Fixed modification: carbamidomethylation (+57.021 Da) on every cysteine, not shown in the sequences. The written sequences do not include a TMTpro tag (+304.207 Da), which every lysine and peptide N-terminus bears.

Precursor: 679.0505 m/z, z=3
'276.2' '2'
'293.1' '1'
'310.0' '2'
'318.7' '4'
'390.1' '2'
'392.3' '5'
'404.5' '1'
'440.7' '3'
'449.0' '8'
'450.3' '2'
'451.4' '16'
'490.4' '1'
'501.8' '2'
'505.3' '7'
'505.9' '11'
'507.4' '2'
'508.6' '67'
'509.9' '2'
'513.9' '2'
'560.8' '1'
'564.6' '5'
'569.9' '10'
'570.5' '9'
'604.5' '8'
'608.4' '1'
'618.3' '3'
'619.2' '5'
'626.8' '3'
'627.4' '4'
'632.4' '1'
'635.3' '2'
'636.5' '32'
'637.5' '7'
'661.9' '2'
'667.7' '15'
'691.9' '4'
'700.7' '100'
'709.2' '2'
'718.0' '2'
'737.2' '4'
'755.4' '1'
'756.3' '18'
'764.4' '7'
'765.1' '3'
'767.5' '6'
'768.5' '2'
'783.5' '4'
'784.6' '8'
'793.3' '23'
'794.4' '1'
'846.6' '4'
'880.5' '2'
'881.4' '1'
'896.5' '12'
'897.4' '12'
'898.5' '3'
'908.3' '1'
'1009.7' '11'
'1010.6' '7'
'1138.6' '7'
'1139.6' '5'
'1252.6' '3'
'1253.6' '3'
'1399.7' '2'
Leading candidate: VTVYELENFQGK
Posterior probability: 99%
Modifications: only the fixed ones
Chemical formula: C81[13C]14H149N17[15N]4O27
Calculated monoisotopic mass: 2034.1283 Da
Precursor error: +0.7 ppm
Protein: Beta-crystallin B3 (Crybb3, Q9JJU9)
Taxon: Mus musculus
Residues the ladder does not order: V1-V3
Fragment matches:
'276.2' '2' [n/a]
'293.1' '1' [n/a]
'310.0' '2' [n/a]
'318.7' '4' [y3++]
'390.1' '2' [n/a]
'392.3' '5' [y4++]
'404.5' '1' [n/a]
'440.7' '3' [n/a]
'449.0' '8' [n/a]
'450.3' '2' [n/a]
'451.4' '16' [y1]
'490.4' '1' [n/a]
'501.8' '2' [n/a]
'505.3' '7' [n/a]
'505.9' '11' [n/a]
'507.4' '2' [n/a]
'508.6' '67' [y2]
'509.9' '2' [n/a]
'513.9' '2' [y6++]
'560.8' '1' [n/a]
'564.6' '5' [n/a]
'569.9' '10' [b7++]
'570.5' '9' [y7++]
'604.5' '8' [b3]
'608.4' '1' [n/a]
'618.3' '3' [n/a]
'619.2' '5' [n/a]
'626.8' '3' [b8++]
'627.4' '4' [n/a]
'632.4' '1' [n/a]
'635.3' '2' [n/a]
'636.5' '32' [y3]
'637.5' '7' [y3 isotope]
'661.9' '2' [n/a]
'667.7' '15' [n/a]
'691.9' '4' [n/a]
'700.7' '100' [b9++]
'709.2' '2' [n/a]
'718.0' '2' [n/a]
'737.2' '4' [n/a]
'755.4' '1' [n/a]
'756.3' '18' [n/a]
'764.4' '7' [b10++]
'765.1' '3' [n/a]
'767.5' '6' [b4]
'768.5' '2' [b4 isotope]
'783.5' '4' [y4]
'784.6' '8' [n/a]
'793.3' '23' [b11++]
'794.4' '1' [n/a]
'846.6' '4' [n/a]
'880.5' '2' [y5-NH3]
'881.4' '1' [y5-NH3 isotope]
'896.5' '12' [b5]
'897.4' '12' [y5]
'898.5' '3' [y5 isotope]
'908.3' '1' [n/a]
'1009.7' '11' [b6]
'1010.6' '7' [b6 isotope]
'1138.6' '7' [b7]
'1139.6' '5' [n/a]
'1252.6' '3' [b8]
'1253.6' '3' [b8 isotope]
'1399.7' '2' [b9]

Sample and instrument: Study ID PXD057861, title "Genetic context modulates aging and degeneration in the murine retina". The specimen is from Mus musculus. Experimental condition: material: retina; mixed conditions: nine mouse strains at 4, 12 and 18 months, both sexes, plus pooled carrier channel. The protease used was trypsin. Precursors were fragmented using CID; instrument: Orbitrap Eclipse. Fragment tolerance: 0.5 m/z.